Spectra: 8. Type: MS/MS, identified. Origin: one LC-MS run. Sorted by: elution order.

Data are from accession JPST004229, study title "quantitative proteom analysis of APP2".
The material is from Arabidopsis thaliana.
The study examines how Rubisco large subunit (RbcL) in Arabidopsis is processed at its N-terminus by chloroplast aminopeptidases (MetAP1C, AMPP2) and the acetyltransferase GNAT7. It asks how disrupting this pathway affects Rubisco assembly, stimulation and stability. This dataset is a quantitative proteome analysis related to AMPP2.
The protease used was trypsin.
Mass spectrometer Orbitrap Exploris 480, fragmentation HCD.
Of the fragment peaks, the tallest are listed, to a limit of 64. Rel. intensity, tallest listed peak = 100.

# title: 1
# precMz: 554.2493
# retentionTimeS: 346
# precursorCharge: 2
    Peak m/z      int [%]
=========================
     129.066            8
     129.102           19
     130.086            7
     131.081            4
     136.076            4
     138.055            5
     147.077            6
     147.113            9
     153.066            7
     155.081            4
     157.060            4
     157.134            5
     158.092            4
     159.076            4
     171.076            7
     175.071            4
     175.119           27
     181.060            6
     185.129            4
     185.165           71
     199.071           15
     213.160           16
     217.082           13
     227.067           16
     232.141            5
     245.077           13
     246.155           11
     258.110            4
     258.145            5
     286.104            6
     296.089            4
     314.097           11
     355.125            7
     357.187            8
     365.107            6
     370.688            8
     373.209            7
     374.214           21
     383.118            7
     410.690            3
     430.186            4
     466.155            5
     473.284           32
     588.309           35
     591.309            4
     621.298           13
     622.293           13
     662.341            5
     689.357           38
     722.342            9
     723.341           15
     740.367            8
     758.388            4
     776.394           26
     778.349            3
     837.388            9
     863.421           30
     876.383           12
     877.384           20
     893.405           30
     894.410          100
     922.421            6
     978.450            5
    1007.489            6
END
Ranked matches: {"EDSSTDVQAR": "99%"}
Modifications: none | Calculated monoisotopic mass: 1106.4840 Da | Precursor error: +0.0 ppm | Explained intensity: 35%
Fragment assignments: y1-17 = 158.092; y1 = 175.119; a2 = 217.082; b2-18 = 227.067; b2 = 245.077; y2 = 246.155; b3-18 = 314.097; y3-17 = 357.187; y3 = 374.214; y4 = 473.284; y5 = 588.309; y6 = 689.357; y7 = 776.394; y8 = 863.421; y9 = 978.450

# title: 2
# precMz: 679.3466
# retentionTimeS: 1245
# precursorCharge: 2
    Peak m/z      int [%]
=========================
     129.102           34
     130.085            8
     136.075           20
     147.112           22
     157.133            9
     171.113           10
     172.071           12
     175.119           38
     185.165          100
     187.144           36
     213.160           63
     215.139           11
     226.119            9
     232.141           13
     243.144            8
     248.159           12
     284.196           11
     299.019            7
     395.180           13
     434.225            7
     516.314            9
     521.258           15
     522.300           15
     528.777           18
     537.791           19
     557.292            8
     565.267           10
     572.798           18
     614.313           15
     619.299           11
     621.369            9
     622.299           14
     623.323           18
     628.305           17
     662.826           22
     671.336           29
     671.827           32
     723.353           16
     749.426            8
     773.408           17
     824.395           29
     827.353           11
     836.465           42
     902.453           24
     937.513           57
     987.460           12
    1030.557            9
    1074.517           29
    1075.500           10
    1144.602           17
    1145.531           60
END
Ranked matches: {"IVASYTTTSGETK": "99%"}
Modifications: none | Calculated monoisotopic mass: 1356.6773 Da | Precursor error: +1.0 ppm | Explained intensity: 40%
Fragment assignments: y1-18 = 129.102; y1-17 = 130.085; imm. Y = 136.075; y1 = 147.112; a2 = 185.165; b2 = 213.160; y2 = 248.159; b3 = 284.196; y4 = 434.225; y5 = 521.258; y6 = 622.299; y7 = 723.353; y8 = 824.395; y9 = 987.460; y11 = 1145.531

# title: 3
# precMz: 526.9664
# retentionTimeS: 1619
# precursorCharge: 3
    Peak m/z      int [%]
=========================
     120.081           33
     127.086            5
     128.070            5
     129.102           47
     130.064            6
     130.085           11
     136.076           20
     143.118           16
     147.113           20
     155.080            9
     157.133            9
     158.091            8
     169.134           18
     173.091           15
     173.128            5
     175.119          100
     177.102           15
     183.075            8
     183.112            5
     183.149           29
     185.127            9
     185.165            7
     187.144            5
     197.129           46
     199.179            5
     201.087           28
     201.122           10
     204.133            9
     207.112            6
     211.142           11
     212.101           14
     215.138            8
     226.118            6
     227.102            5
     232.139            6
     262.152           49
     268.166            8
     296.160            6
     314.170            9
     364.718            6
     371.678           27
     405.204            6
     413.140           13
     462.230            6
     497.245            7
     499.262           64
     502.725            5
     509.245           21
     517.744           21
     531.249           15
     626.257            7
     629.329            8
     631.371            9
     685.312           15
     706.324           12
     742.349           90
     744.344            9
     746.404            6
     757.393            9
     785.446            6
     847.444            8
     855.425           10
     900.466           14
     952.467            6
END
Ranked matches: {"KKPEPVDGPLLTER": "99%"}
Modifications: none | Calculated monoisotopic mass: 1577.8777 Da | Precursor error: -0.2 ppm | Explained intensity: 19%
Fragment assignments: b2^2 = 129.102; y1-17 = 158.091; y1 = 175.119; y6^2 = 364.718; y3 = 405.204; y5 = 631.371; y7 = 785.446; y8 = 900.466

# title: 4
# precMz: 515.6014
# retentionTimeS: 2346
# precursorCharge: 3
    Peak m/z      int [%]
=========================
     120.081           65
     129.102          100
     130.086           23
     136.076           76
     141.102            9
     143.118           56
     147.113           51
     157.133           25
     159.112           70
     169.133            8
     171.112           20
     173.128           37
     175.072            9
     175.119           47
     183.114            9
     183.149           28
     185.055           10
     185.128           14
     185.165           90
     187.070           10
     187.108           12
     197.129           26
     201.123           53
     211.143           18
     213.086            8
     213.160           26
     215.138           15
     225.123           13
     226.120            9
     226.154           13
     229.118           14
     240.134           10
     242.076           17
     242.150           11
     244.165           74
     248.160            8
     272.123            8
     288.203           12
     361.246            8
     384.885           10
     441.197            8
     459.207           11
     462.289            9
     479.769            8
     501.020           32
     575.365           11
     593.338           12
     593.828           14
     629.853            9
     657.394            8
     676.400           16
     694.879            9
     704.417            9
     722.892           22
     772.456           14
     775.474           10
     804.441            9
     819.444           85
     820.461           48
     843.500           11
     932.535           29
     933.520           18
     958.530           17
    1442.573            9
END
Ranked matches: {"DSGVDIDAGAELVKR": "90%"}
Modifications: none | Calculated monoisotopic mass: 1543.7842 Da | Precursor error: -1.2 ppm | Explained intensity: 10%
Fragment assignments: a2 = 175.072; y1 = 175.119; b2-18 = 185.055; b3-18 = 242.076; y9^2 = 479.769; y11^2 = 593.828; y7 = 772.456; y8 = 843.500; y9 = 958.530
Further peaks fit a co-eluting peptide: VLDELTLTK (2+, m/z 516.30): y1 = 147.113; b2 = 213.160; y2 = 248.160; y3 = 361.246; y4 = 462.289; y6 = 704.417; y7 = 819.444; y8 = 932.535

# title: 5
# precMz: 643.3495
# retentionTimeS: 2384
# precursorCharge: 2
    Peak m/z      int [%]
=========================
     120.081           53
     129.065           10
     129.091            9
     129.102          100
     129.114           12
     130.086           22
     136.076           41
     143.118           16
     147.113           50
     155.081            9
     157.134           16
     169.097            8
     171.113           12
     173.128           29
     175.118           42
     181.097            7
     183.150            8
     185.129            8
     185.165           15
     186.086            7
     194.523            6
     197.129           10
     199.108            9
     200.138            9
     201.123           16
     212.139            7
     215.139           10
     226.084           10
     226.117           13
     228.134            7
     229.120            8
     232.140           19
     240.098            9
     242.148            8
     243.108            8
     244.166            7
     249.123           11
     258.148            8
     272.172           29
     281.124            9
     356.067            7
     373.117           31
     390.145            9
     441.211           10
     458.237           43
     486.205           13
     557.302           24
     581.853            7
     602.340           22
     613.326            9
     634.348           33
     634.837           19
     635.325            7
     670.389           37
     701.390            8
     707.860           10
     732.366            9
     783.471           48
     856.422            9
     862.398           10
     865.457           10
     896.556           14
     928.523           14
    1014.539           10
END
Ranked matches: {"QGGM[Oxidation]ILIVPEGR": "99%"}
Modifications: oxidation on M4 | Calculated monoisotopic mass: 1284.6860 Da | Precursor error: -1.2 ppm | Explained intensity: 35%
Fragment assignments: imm. R = 129.114; y1 = 175.118; b2 = 186.086; b3-17 = 226.084; y2 = 232.140; b3 = 243.108; b4-17 = 373.117; b4 = 390.145; y4-17 = 441.211; y4 = 458.237; b5-17 = 486.205; y5 = 557.302; prec-18^2 = 634.348; prec-17^2 = 634.837; y6 = 670.389; y7 = 783.471; y8 = 896.556

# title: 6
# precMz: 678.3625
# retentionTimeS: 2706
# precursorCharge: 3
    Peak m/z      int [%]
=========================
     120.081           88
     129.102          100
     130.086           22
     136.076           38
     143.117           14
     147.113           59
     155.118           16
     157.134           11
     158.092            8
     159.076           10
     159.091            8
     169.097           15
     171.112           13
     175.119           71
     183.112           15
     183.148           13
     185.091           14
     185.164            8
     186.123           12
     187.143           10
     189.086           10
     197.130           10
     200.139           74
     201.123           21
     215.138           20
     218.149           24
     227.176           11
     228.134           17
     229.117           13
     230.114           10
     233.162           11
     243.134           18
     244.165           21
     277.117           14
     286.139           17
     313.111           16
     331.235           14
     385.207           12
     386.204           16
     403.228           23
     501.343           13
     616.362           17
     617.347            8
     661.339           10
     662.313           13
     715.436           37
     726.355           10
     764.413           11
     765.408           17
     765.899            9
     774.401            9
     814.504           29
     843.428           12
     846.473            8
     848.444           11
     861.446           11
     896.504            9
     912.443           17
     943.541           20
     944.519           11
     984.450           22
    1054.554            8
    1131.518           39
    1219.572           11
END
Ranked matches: {"TKDLGGTSTTQEVVDAVIAK": "90%"}
Modifications: none | Calculated monoisotopic mass: 2032.0688 Da | Precursor error: -1.5 ppm | Explained intensity: 40%
Fragment assignments: y1-18 = 129.102; y1-17 = 130.086; y1 = 147.113; y2-18 = 200.139; y2-17 = 201.123; y2 = 218.149; int(LGG) = 228.134; int(DLG) = 286.139; y3 = 331.235; int(VVDA) = 385.207; y5 = 501.343; y6 = 616.362; y7 = 715.436; y8 = 814.504; b9-18 = 843.428; b9 = 861.446; y9 = 943.541; b12 = 1219.572

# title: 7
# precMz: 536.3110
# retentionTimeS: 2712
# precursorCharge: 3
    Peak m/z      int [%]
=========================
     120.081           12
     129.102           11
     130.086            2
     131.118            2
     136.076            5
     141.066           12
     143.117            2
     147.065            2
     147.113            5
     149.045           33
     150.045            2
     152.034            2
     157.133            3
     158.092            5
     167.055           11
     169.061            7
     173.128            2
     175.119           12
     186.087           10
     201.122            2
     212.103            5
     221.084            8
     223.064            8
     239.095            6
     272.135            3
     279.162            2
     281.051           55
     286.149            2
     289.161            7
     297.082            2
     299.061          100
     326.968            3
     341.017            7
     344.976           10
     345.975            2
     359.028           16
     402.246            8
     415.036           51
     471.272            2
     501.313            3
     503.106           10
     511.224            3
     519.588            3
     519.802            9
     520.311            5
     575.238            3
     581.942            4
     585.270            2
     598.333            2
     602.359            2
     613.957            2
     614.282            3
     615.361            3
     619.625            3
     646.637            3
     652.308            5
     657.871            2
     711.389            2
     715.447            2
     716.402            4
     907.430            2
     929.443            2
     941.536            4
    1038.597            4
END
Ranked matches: {"LQDVIPPEIGELKR": "90%"}
Modifications: none | Calculated monoisotopic mass: 1605.9090 Da | Precursor error: +1.3 ppm | Explained intensity: 8%
Fragment assignments: y1-17 = 158.092; y1 = 175.119; y8^2 = 471.272; y9^2 = 519.802; y5 = 602.359; y6 = 715.447; y8 = 941.536; y9 = 1038.597

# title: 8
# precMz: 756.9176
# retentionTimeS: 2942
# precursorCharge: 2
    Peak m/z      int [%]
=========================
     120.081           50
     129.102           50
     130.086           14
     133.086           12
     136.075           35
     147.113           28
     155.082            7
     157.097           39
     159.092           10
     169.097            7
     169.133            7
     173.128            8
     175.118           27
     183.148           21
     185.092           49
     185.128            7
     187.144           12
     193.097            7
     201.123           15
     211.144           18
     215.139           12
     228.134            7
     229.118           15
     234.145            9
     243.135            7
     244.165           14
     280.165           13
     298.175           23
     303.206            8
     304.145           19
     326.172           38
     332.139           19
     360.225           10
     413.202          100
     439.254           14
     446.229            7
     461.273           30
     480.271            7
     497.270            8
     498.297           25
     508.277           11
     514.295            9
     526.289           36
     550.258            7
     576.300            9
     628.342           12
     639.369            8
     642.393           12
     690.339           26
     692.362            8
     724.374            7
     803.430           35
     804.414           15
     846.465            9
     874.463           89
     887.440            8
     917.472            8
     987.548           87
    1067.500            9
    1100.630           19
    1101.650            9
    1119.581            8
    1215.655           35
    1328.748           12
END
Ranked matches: {"SLPVELQEEILSR": "90%"}
Modifications: none | Calculated monoisotopic mass: 1511.8195 Da | Precursor error: +0.7 ppm | Explained intensity: 31%
Fragment assignments: a2 = 173.128; y1 = 175.118; b2 = 201.123; b3-18 = 280.165; b3 = 298.175; int(PVE) = 326.172; int(LPVE) = 439.254; b5-18 = 508.277; b5 = 526.289; b6 = 639.369; y7 = 874.463; y8 = 987.548; y10 = 1215.655